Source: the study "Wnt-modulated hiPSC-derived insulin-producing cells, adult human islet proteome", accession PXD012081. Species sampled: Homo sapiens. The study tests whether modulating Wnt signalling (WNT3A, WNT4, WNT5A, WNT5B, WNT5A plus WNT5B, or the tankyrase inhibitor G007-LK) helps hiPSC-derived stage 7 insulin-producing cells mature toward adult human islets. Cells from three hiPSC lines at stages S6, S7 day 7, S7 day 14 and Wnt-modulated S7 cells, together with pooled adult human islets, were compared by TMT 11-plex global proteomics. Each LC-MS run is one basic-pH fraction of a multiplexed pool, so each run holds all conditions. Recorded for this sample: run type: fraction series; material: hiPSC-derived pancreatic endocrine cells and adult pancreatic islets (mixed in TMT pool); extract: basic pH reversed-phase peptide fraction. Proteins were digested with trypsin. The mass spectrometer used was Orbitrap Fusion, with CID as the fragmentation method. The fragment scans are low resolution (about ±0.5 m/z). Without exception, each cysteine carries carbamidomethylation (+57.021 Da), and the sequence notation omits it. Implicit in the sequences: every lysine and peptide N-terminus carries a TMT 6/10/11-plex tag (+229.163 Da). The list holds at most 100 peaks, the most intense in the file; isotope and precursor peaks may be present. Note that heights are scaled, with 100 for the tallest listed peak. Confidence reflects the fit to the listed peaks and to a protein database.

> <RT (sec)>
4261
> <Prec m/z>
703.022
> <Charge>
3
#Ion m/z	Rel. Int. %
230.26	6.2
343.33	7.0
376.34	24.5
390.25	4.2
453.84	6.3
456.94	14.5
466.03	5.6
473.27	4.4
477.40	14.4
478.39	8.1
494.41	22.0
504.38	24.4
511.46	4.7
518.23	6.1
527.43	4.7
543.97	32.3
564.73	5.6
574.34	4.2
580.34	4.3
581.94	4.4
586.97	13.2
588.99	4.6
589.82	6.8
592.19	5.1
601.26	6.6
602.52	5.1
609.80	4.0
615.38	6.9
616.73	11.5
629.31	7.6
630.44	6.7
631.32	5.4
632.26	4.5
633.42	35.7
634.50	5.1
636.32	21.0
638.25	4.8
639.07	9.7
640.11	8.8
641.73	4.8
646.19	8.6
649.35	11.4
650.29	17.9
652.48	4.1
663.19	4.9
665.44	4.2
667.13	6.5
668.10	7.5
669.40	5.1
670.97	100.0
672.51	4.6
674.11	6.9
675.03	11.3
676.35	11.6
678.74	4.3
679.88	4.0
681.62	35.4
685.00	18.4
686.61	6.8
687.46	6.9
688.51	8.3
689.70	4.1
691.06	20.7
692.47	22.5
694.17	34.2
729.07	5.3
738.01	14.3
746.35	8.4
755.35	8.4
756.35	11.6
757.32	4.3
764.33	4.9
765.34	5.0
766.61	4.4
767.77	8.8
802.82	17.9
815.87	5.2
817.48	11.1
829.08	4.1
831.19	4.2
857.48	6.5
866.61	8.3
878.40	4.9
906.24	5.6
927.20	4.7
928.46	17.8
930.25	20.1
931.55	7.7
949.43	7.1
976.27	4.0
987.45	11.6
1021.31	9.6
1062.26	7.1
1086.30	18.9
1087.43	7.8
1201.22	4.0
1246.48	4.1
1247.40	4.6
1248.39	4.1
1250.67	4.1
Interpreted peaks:
376.34,y1 +K
504.38,y2 +Q
633.42,y3 +E
746.35,y4 +I
1021.31,y6 +DC
646.19,y9++ +LGV
390.25,b1 +C
817.48,b5
987.45,b7 +LG
494.41,b7++
543.97,b8++ +V
681.62,b10++ +DC
738.01,b11++ +I
866.61,b13++ +EQ
615.38,y3-H2O
574.34,a3
634.50,y3 isotope
Sequence: CPDNTLGVDCIEQK [very high, 99%]
Formula: C82[13C]8H149N21[15N]2O30S2 | Monoisotopic mass: 2106.0491 Da | Explained intensity: 26% | Bonds covered: 8 of 13 | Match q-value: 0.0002 | Protein's organism: Homo sapiens | Measured neutral mass: 2106.044 Da | Order not shown by the fragments: P2-T5, L6-G7, D9-C10